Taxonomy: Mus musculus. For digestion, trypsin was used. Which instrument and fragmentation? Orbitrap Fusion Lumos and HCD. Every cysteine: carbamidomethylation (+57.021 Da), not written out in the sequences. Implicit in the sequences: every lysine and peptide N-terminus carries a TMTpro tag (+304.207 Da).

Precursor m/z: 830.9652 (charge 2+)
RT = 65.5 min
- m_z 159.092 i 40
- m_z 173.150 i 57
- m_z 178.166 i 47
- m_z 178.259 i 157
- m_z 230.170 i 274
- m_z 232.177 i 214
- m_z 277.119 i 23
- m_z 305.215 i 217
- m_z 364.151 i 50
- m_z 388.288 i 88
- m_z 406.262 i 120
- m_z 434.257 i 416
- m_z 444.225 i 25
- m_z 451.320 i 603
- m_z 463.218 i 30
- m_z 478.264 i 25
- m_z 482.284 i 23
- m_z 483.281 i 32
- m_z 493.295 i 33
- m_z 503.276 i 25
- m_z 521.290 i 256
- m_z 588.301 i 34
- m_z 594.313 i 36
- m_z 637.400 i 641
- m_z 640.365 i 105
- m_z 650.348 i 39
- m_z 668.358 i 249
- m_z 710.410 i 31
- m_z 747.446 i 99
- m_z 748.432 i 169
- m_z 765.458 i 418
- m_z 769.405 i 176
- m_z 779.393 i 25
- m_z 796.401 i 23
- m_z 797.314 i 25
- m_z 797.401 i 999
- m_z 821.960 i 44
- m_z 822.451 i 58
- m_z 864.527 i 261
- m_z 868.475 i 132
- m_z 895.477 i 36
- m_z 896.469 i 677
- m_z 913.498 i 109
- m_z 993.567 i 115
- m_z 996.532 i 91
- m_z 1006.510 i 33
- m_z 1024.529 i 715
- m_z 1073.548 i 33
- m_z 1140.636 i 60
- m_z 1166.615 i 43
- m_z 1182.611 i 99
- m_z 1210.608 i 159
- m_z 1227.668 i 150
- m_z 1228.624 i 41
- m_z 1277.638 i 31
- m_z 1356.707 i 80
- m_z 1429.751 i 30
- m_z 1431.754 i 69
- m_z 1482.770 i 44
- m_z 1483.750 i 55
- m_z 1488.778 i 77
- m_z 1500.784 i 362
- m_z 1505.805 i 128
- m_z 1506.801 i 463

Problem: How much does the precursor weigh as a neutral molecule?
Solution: The neutral mass is 1659.916 Da, from (m/z − 1.00728) × 2.

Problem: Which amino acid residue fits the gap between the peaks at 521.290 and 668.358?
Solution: gap=147.068; residue=phenylalanine (F); residue mass=147.068

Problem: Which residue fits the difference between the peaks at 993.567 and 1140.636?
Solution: The gap amounts to 147.069; the matching residue is phenylalanine (F) at residue mass 147.068.

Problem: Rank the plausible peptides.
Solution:
#1 ESFEVQWK 0.99

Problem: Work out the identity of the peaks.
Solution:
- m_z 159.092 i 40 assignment imm(W)
- m_z 173.150 i 57 assignment ?
- m_z 178.166 i 47 assignment ?
- m_z 178.259 i 157 assignment ?
- m_z 230.170 i 274 assignment ?
- m_z 232.177 i 214 assignment ?
- m_z 277.119 i 23 assignment int FE
- m_z 305.215 i 217 assignment tag ion
- m_z 364.151 i 50 assignment int SFE
- m_z 388.288 i 88 assignment ?
- m_z 406.262 i 120 assignment a1
- m_z 434.257 i 416 assignment b1
- m_z 444.225 i 25 assignment ?
- m_z 451.320 i 603 assignment y1
- m_z 463.218 i 30 assignment int SFEV
- m_z 478.264 i 25 assignment ?
- m_z 482.284 i 23 assignment ?
- m_z 483.281 i 32 assignment ?
- m_z 493.295 i 33 assignment a2
- m_z 503.276 i 25 assignment b2-H2O
- m_z 521.290 i 256 assignment b2
- m_z 588.301 i 34 assignment ?
- m_z 594.313 i 36 assignment ?
- m_z 637.400 i 641 assignment y2
- m_z 640.365 i 105 assignment a3
- m_z 650.348 i 39 assignment b3-H2O
- m_z 668.358 i 249 assignment b3
- m_z 710.410 i 31 assignment ?
- m_z 747.446 i 99 assignment y3-H2O
- m_z 748.432 i 169 assignment y3-NH3
- m_z 765.458 i 418 assignment y3
- m_z 769.405 i 176 assignment a4
- m_z 779.393 i 25 assignment b4-H2O
- m_z 796.401 i 23 assignment ?
- m_z 797.314 i 25 assignment ?
- m_z 797.401 i 999 assignment b4
- m_z 821.960 i 44 assignment precursor-H2O^2+
- m_z 822.451 i 58 assignment precursor-NH3^2+
- m_z 864.527 i 261 assignment y4
- m_z 868.475 i 132 assignment a5
- m_z 895.477 i 36 assignment ?
- m_z 896.469 i 677 assignment b5
- m_z 913.498 i 109 assignment ?
- m_z 993.567 i 115 assignment y5
- m_z 996.532 i 91 assignment a6
- m_z 1006.510 i 33 assignment b6-H2O
- m_z 1024.529 i 715 assignment b6
- m_z 1073.548 i 33 assignment ?
- m_z 1140.636 i 60 assignment y6
- m_z 1166.615 i 43 assignment ?
- m_z 1182.611 i 99 assignment a7
- m_z 1210.608 i 159 assignment b7
- m_z 1227.668 i 150 assignment y7
- m_z 1228.624 i 41 assignment ?
- m_z 1277.638 i 31 assignment ?
- m_z 1356.707 i 80 assignment ?
- m_z 1429.751 i 30 assignment ?
- m_z 1431.754 i 69 assignment ?
- m_z 1482.770 i 44 assignment ?
- m_z 1483.750 i 55 assignment ?
- m_z 1488.778 i 77 assignment ?
- m_z 1500.784 i 362 assignment ?
- m_z 1505.805 i 128 assignment ?
- m_z 1506.801 i 463 assignment ?

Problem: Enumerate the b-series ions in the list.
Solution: b1, b2, b3, b4, b5, b6 and b7.

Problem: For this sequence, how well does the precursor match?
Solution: With a calculated m/z of 830.9632, the error comes to +2.5 ppm.

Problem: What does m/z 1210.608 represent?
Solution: The ion b7 accounts for m/z 1210.608: the first 7 residues (ESFEVQW), charge 1+.